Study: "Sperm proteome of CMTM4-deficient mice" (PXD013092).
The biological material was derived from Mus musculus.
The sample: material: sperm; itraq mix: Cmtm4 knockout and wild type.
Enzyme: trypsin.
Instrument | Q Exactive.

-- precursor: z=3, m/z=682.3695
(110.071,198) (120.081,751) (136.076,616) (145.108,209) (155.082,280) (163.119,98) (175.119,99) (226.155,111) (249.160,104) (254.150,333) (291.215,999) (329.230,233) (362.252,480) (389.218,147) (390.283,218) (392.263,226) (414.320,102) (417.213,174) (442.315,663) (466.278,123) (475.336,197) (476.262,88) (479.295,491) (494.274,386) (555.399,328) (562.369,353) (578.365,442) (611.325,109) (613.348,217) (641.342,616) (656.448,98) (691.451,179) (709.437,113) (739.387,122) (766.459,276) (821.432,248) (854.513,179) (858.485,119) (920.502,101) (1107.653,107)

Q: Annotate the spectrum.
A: 291.22 y1, 362.25 y2, 475.34 y3, 562.37 y4, 709.44 y5, 766.46 y6, 329.23 b2, 442.32 b3, 555.40 b4, 656.45 b5, 414.32 a3, 120.08 Imm-F, 145.11 tag ion

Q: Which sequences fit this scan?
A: (+144.10)-AILITGC(+57.02)DSGFGFSLAK(+144.10)
Reliability: very high
Lower-ranked matches: none

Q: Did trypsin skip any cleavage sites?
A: Zero.

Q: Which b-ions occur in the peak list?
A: b2, b3, b4 and b5.